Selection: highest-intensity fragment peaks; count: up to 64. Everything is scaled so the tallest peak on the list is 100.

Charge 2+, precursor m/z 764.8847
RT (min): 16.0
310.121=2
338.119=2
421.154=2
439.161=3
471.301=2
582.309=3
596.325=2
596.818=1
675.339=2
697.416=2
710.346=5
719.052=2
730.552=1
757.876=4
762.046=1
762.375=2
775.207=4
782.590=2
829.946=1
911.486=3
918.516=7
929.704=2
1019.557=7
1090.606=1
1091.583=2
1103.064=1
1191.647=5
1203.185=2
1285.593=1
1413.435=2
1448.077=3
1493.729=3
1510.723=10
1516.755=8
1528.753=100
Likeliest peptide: C[+71.0371]YTATGYNLARPK, 75% / anything else, 25%
Neutral mass: 1527.755 Da
Peaks accounted for: a_2 at 310.121 | b_2 at 338.119 | b_3-H2O at 421.154 | b_3 at 439.161 | y_4 at 471.301 | y_11^2 at 596.325 | y_8 at 918.516 | y_9 at 1019.557 | y_10 at 1090.606 | y_11 at 1191.647 | b_11 at 1285.593 | precursor at 1528.753

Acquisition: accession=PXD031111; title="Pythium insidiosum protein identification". Source organism: Pythium sp. PV So7. Experimental condition: strain: Pi-S; material: cell-free culture filtrate; medium: Sabouraud dextrose broth; time: 7 days; treatment: 37 °C (body temperature). The enzyme used for digestion was trypsin. The mass spectrometer was Bruker Daltonics micrOTOF series.